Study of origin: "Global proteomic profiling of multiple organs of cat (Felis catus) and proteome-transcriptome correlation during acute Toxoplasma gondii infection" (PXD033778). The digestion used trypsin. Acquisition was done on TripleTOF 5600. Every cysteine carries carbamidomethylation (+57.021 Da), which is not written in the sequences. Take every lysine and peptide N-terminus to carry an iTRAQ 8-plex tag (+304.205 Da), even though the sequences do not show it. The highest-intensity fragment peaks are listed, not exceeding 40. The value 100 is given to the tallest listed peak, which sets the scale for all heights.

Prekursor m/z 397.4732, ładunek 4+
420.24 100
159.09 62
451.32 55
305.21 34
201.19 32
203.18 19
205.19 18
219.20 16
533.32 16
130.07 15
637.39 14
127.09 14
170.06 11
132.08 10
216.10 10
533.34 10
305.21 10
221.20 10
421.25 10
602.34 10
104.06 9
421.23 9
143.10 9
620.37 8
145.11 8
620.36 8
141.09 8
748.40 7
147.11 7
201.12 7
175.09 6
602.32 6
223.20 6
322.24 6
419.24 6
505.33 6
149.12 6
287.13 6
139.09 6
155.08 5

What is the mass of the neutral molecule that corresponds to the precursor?
It comes to 1585.864 Da, via (m/z − 1.00728) × 4.

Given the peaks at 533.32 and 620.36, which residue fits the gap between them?
A gap of 87.04 fits serine (S), residue mass 87.03.

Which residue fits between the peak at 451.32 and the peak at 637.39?
Between the peaks lies a gap of 186.07, matching tryptophan (W), for which the residue mass is 186.08.

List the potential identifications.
{"DLSQAMWK": 0.99}

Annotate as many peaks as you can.
| m/z | ion |
|---|---|
| 420.24 | b1+ |
| 159.09 | Imm-W |
| 451.32 | y1+ |
| 533.32 | b2+ |
| 637.39 | y2+ |
| 305.21 | intact tag |
| 602.34 | b3-H2O+ |
| 620.37 | y2-NH3+ |
| 620.36 | b3+ |
| 748.40 | b4+ |
| 505.33 | a2+ |
| 287.13 | internal SQA |

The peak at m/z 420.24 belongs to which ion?
Peak m/z 420.24 -> b1+: the first residue (D), charge 1+.

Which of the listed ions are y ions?
y1 and y2.